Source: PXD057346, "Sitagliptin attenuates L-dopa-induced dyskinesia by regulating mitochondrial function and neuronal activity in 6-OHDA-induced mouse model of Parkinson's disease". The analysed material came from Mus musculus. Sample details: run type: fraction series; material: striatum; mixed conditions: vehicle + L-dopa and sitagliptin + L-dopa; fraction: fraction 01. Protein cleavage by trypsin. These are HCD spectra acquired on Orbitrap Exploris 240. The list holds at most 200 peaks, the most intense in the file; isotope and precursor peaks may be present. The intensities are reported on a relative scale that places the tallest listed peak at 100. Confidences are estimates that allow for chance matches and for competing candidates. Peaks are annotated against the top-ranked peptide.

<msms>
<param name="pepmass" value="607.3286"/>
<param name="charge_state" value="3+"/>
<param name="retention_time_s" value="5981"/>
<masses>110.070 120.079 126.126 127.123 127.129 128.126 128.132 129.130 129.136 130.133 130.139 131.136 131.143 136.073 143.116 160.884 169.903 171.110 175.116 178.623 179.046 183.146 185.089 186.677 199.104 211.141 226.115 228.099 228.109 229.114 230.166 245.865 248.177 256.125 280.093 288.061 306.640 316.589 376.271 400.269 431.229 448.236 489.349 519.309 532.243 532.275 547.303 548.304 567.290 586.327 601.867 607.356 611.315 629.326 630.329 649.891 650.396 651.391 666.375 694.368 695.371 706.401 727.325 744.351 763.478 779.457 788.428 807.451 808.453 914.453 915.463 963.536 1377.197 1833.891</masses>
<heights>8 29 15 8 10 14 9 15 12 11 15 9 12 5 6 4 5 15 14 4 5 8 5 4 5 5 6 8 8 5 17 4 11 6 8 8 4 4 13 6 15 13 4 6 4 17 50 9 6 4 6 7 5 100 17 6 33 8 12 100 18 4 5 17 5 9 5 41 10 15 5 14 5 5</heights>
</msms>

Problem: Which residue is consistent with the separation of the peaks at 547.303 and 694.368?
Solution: For a gap of 147.065, the match is phenylalanine (F), with residue mass 147.068.

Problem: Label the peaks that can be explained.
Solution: 120.079 immonium F | 126.126 reporter ion | 127.123 reporter ion | 127.129 reporter ion | 128.126 reporter ion | 128.132 reporter ion | 129.130 reporter ion | 129.136 reporter ion | 130.133 reporter ion | 130.139 reporter ion | 131.136 reporter ion | 131.143 reporter ion | 143.116 internal GI-CO | 171.110 internal GI | 175.116 y1 | 199.104 internal PT | 229.114 internal ID | 230.166 tag ion | 256.125 internal PTG | 431.229 y5 | 448.236 b2 | 519.309 a3 | 532.275 y6 | 547.303 b3 | 548.304 b3 isotope | 611.315 y7-H2O | 629.326 y7 | 630.329 y7 isotope | 666.375 a4 | 694.368 b4 | 695.371 b4 isotope | 727.325 y8-NH3 | 744.351 y8 | 779.457 a5 | 807.451 b5 | 808.453 b5 isotope | 914.453 y10 | 915.463 y10 isotope | 963.536 b7

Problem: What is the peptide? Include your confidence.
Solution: [+229.1629]-MSVFIVGIDPTGAAGR
Probability: 0.99

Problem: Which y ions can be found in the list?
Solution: y1, y5, y6, y7, y8 and y10.